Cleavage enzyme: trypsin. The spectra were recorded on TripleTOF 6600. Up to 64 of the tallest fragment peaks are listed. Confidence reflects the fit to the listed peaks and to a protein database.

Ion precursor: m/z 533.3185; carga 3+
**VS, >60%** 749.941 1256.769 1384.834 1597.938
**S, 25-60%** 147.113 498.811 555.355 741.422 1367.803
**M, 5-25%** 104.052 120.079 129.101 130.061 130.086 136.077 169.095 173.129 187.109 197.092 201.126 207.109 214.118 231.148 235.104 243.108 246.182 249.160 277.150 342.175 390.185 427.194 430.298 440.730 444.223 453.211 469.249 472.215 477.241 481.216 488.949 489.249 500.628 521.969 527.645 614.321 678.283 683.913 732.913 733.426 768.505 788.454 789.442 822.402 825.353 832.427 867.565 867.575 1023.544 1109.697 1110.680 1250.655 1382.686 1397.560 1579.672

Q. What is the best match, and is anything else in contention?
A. VNQFIEVRPGIVVK
ID confidence: 0.99
Alternatives: none close

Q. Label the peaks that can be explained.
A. 120.079 = imm F, 129.101 = y1-H2O, 130.086 = y1-NH3, 147.113 = y1, 173.129 = y3(2+), 197.092 = b2-NH3, 214.118 = b2, 243.108 = int NQ, 246.182 = y2, 342.175 = b3, 472.215 = b4-NH3, 489.249 = b4, 498.811 = y9(2+), 527.645 = precursor-NH3(3+), 555.355 = y10(2+), 683.913 = y12-H2O(2+), 741.422 = y13-NH3(2+), 749.941 = y13(2+), 768.505 = y7, 867.575 = y8, 1109.697 = y10, 1256.769 = y11, 1367.803 = y12-NH3, 1384.834 = y12, 1597.938 = precursor

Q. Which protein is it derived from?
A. protein-synthesizing GTPase (CEY00_Acc22868, A0A2R6Q476), residues 282 to 295 (not unique: other genes encoding it, 1).